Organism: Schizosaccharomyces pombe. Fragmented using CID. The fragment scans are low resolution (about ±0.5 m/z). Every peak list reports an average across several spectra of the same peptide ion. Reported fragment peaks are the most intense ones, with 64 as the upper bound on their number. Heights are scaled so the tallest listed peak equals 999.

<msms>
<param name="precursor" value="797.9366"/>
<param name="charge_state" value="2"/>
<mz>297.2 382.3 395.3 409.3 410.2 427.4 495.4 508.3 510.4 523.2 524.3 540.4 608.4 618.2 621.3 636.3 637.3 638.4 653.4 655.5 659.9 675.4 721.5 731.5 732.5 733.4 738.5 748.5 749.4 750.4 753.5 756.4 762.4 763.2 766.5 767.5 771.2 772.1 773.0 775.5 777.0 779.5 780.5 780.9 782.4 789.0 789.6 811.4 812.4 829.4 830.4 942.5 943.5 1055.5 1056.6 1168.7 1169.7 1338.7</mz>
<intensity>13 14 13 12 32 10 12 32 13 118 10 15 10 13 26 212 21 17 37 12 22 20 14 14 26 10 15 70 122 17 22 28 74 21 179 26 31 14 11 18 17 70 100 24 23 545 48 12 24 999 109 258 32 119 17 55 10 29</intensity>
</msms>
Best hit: QQGLLLLPGGNNNTR
Estimated probability: 0.99
Monoisotopic mass: 1593.8587 Da; Cleavages seen: 6 of 14; From protein: Probable acetylornithine aminotransferase, mitochondrial (arg1, O74548); Location: 399-413; Order not fixed by the main ion series: G3-L4, G9-R15
Assignments:
ion	m/z
y7	732.5
y8	829.4
y9	942.5
y10	1055.5
y11	1168.7
y13	1338.7
b6	653.4
b7	766.5
y8-NH3	812.4
b4-NH3	410.2
b5-NH3	523.2
b6-NH3	636.3
b7-H2O	748.5
b7-NH3	749.4
parent-H2O²⁺	789.0
b5-NH3 M+1	524.3
b6-NH3 M+1	637.3
y7 M+1	733.4
b7-NH3 M+1	750.4
b7 M+1	767.5
y8 M+1	830.4
y9 M+1	943.5
y10 M+1	1056.6
y11 M+1	1169.7